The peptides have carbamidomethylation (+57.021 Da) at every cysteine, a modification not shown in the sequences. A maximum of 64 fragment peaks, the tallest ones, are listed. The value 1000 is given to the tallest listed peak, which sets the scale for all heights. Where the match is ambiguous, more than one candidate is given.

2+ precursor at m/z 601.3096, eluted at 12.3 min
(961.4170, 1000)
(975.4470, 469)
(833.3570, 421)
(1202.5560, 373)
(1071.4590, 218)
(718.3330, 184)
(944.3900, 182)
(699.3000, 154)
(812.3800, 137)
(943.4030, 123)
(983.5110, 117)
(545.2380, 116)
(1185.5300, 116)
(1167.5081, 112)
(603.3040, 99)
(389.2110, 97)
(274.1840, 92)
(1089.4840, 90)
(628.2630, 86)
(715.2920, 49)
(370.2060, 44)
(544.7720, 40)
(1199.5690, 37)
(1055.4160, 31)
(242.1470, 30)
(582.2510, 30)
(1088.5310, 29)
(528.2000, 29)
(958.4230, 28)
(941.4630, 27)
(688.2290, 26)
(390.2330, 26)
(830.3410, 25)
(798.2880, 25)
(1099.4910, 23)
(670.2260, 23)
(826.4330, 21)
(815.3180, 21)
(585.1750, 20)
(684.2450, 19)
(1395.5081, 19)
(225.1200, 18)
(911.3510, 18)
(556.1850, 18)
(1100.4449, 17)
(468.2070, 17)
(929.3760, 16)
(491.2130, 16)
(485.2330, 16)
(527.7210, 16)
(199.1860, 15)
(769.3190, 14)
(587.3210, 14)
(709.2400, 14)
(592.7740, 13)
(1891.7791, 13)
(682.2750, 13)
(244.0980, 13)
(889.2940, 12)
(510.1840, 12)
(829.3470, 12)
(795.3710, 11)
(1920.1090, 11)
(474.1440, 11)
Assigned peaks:
mz,ion
491.2130,y4
628.2630,y5
699.3000,y6
812.3800,y7
975.4470,y8
1088.5310,y9
544.7720,y9²⁺
390.2330,b3
826.4330,b7
941.4630,b8
682.2750,y6-NH3
795.3710,y7-NH3
958.4230,y8-NH3
Likeliest peptide: IIYIAHDDNK, probability 99%
Precursor mass error: -7.7 ppm
Cleavages seen: 8 of 9
Protein: Proteasome subunit alpha type (PDIGIT_LOCUS14981, A0A9W4XX21)
Taxon: Periconia digitata
Precursor neutral mass: 1200.605 Da
Looks chimeric with: LQQDDDVDVR, charge 2, m/z 601.78; its peaks: b2 242.1470, y2 274.1840, b3 370.2060, y3 389.2110, b4 485.2330, y5 603.3040, y6 718.3330, y7 833.3570, b8 929.3760, y8 961.4170

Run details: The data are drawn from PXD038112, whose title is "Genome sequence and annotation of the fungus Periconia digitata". Species of origin: Periconia digitata. The sample: strain: Y3 (CNCM I-4278); material: mycelium. Digestion enzyme: trypsin. Data were collected on timsTOF Pro.